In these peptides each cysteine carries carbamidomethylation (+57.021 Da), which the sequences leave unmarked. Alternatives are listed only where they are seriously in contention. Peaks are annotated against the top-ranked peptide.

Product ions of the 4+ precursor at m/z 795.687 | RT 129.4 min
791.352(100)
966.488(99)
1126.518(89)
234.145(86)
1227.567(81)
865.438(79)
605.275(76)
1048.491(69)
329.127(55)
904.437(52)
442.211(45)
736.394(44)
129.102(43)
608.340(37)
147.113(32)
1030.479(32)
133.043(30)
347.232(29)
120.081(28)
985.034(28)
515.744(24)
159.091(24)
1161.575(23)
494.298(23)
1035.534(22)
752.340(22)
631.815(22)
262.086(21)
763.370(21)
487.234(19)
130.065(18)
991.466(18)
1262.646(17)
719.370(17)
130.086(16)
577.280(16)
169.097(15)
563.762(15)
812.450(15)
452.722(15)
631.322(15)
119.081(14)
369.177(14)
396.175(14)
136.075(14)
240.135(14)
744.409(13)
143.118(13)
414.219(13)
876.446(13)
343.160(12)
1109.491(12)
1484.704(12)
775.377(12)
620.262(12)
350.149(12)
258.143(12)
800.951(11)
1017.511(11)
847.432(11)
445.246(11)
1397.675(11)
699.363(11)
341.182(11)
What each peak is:
120.081 imm. F
129.102 y1-H2O
130.086 y1-NH3
147.113 y1
240.135 PAA internal
258.143 y2-H2O
341.182 b6-H2O^2+
343.160 b3
369.177 PAAE internal
605.275 y5
699.363 b6
752.340 y6
800.951 y14^2+
812.450 b7
865.438 y7
985.034 y18^2+
1017.511 y9-H2O
1035.534 y9
1262.646 y11
ID: VNEIKDILAQSPAAEPLKNIGILFEEAEK [0.90]
Mods: none; Formula: C143H235N35O46; Matched intensity: 26%; Backbone bonds with an ion: 11 of 28; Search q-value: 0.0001; Protein match: Laminin subunit beta-1 (Lamb1, P02469); Order not fixed by the main ion series: V1-E3, I4-D6, L8-S11, P12-E15, P16-K18, N19-I20, G21-I22, E25-E28

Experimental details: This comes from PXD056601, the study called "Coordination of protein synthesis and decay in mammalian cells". Sampled organism(s): Mus musculus. The proteins were cleaved with trypsin. Instrument used: Orbitrap Exploris 480. Fragmentation used: HCD.